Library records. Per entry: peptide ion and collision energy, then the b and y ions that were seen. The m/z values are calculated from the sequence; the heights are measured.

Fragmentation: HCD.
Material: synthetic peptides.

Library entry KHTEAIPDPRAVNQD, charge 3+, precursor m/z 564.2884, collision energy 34
134.045, 510 = y1
248.629, 20 = b4^2
262.103, 158 = y2
266.161, 495 = b2
284.148, 200 = b5^2
340.690, 160 = b6^2
367.209, 84 = b3
376.146, 62 = y3
389.216, 16 = b7^2
400.206, 55 = y7^2
446.730, 19 = b8^2
496.251, 112 = b4
506.246, 183 = y9^2
567.289, 972 = b5
573.307, 25 = b10^2
608.825, 45 = b11^2
658.359, 63 = b12^2
680.373, 999 = b6
702.353, 18 = y6
715.381, 221 = b13^2
779.410, 52 = b14^2
799.406, 883 = y7
892.452, 511 = b8
914.433, 20 = y8
1011.485, 91 = y9

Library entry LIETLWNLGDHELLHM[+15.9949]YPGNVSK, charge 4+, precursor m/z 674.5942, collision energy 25
147.113, 18 = y1
227.175, 348 = b2
234.145, 21 = y2
356.218, 52 = b3
457.266, 37 = b4
524.748, 24 = y9^2
570.350, 24 = b5
571.607, 15 = y15^3
581.290, 10 = y10^2
609.302, 32 = y16^3
647.316, 61 = y17^3
702.353, 17 = y12^2
709.342, 222 = y18^3
747.037, 134 = y19^3
756.429, 35 = b6
764.394, 19 = y7
770.882, 24 = y13^2
780.720, 260 = y20^3
823.734, 999 = y21^3
856.907, 96 = y15^2
861.428, 81 = y22^3
911.429, 13 = y8
913.449, 44 = y16^2
970.470, 74 = y17^2
1048.488, 8 = y9
1063.510, 52 = y18^2
1120.052, 12 = y19^2

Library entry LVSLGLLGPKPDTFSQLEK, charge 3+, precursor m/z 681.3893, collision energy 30
147.113, 60 = y1
213.160, 301 = b2
276.155, 36 = y2
300.192, 78 = b3
389.239, 31 = y3
470.297, 15 = b5
604.330, 19 = y5
645.340, 36 = y11^2
673.851, 127 = y12^2
730.393, 88 = y13^2
786.935, 38 = y14^2
815.446, 247 = y15^2
852.446, 41 = y7
871.988, 87 = y16^2
915.504, 999 = y17^2
965.038, 95 = y18^2
1064.526, 43 = y9
1289.674, 16 = y11
1346.695, 24 = y12

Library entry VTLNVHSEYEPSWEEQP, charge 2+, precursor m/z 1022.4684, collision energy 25
116.071, 72 = y1
244.129, 65 = y2
502.214, 53 = y4
664.378, 67 = b6
771.865, 62 = b13^2
836.386, 150 = b14^2
872.378, 173 = y7
880.452, 115 = b8
900.907, 145 = b15^2
964.937, 238 = b16^2
1043.516, 189 = b9
1172.558, 999 = b10
1356.643, 97 = b12
1542.722, 169 = b13
1671.765, 88 = b14
1800.807, 111 = b15

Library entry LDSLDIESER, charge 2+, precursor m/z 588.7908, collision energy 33
175.119, 139 = y1
229.118, 600 = b2
304.162, 25 = y2
316.150, 400 = b3
391.194, 242 = y3
429.234, 19 = b4
474.735, 2 = y8^2
520.236, 389 = y4
544.261, 48 = b5
633.320, 543 = y5
657.345, 4 = b6
748.347, 999 = y6
861.431, 204 = y7
948.463, 632 = y8
1063.490, 330 = y9

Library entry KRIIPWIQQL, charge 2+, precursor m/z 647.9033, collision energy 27
132.102, 37 = y1
260.160, 328 = y2
285.203, 26 = b2
388.219, 181 = y3
397.755, 71 = b6^2
454.297, 204 = b7^2
501.303, 58 = y4
511.371, 999 = b4
518.327, 538 = b8^2
582.356, 775 = b9^2
608.424, 47 = b5
687.382, 17 = y5
784.435, 505 = y6
794.504, 295 = b6
897.519, 15 = y7
907.588, 777 = b7
1035.646, 676 = b8
1163.705, 17 = b9
1166.704, 12 = y9

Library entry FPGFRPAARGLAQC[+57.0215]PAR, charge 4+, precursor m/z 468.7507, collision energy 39
172.108, 31 = y3^2
175.119, 598 = y1
245.128, 44 = b2
246.156, 89 = y2
302.150, 36 = b3
343.209, 494 = y3
503.239, 196 = y4
524.284, 86 = y14^3
529.288, 44 = b10^2
543.291, 899 = y15^3
550.293, 29 = y10^2
575.642, 999 = y16^3
585.812, 26 = y11^2
631.298, 121 = y5
634.338, 627 = y12^2
702.335, 150 = y6
815.419, 37 = y7
872.441, 134 = y8

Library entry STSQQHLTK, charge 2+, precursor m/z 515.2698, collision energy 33
147.113, 473 = y1
189.087, 412 = b2
248.160, 349 = y2
361.245, 157 = y3
421.230, 456 = y7^2
471.754, 223 = y8^2
498.303, 285 = y4
626.362, 243 = y5
669.295, 91 = b6
754.421, 232 = y6
782.379, 89 = b7
841.453, 999 = y7

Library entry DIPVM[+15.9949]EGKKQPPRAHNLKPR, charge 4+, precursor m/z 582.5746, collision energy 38
175.119, 106 = y1
229.118, 114 = b2
272.172, 115 = y2
326.171, 9 = b3
395.904, 43 = y10^3
400.267, 62 = y3
481.288, 20 = y12^3
496.299, 17 = y8^2
513.351, 44 = y4
523.986, 16 = y13^3
542.994, 103 = y14^3
544.825, 89 = y9^2
586.008, 86 = y15^3
593.352, 999 = y10^2
627.394, 33 = y5
635.020, 412 = y16^3
657.381, 336 = y11^2
668.042, 177 = y17^3
700.393, 323 = y18^3
721.429, 319 = y12^2
764.453, 19 = y6
785.476, 78 = y13^2
813.987, 292 = y14^2
835.490, 34 = y7
878.508, 222 = y15^2
952.026, 80 = y16^2
1001.560, 8 = y17^2

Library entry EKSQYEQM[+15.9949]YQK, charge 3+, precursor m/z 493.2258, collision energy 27
147.113, 451 = y1
219.621, 18 = y3^2
258.145, 246 = b2
275.171, 160 = y2
293.139, 30 = y4^2
318.653, 34 = b5^2
345.177, 46 = b3
357.168, 144 = y5^2
383.174, 33 = b6^2
421.689, 39 = y6^2
438.235, 450 = y3
447.204, 30 = b7^2
473.235, 137 = b4
503.221, 177 = y7^2
520.721, 50 = b8^2
585.270, 799 = y4
610.766, 28 = y9^2
636.299, 118 = b5
674.814, 86 = y10^2
713.329, 999 = y5
765.341, 92 = b6
842.371, 356 = y6
893.400, 29 = b7
1005.435, 100 = y7
1040.435, 32 = b8
1203.499, 14 = b9

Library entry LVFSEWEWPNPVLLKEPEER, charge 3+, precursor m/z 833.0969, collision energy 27
175.119, 96 = y1
213.160, 525 = b2
304.162, 127 = y2
360.228, 96 = b3
530.257, 113 = y4
605.346, 77 = y10^2
659.299, 143 = y5
710.893, 999 = y12^2
762.382, 180 = b6
787.394, 93 = y6
803.933, 730 = y13^2
868.454, 523 = y14^2
900.479, 124 = y7
961.494, 757 = y15^2
1013.563, 110 = y8
1026.015, 231 = y16^2
1069.531, 247 = y17^2
1143.066, 303 = y18^2
1420.779, 147 = y12

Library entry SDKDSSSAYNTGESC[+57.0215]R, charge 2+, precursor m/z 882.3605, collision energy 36
331.161, 220 = b3
422.182, 390 = y3
446.188, 681 = b4
608.246, 767 = y5
709.293, 301 = y6
823.336, 896 = y7
986.400, 999 = y8
1057.437, 385 = y9
1144.469, 730 = y10
1231.501, 603 = y11
1318.533, 872 = y12
1433.560, 542 = y13

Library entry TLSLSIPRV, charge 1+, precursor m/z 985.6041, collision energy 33
215.139, 377 = b2
302.171, 325 = b3
371.240, 999 = y3
415.255, 93 = b4
502.287, 390 = b5
571.356, 155 = y5
615.371, 68 = b6
684.440, 109 = y6
771.472, 74 = y7
868.525, 394 = b8
884.556, 79 = y8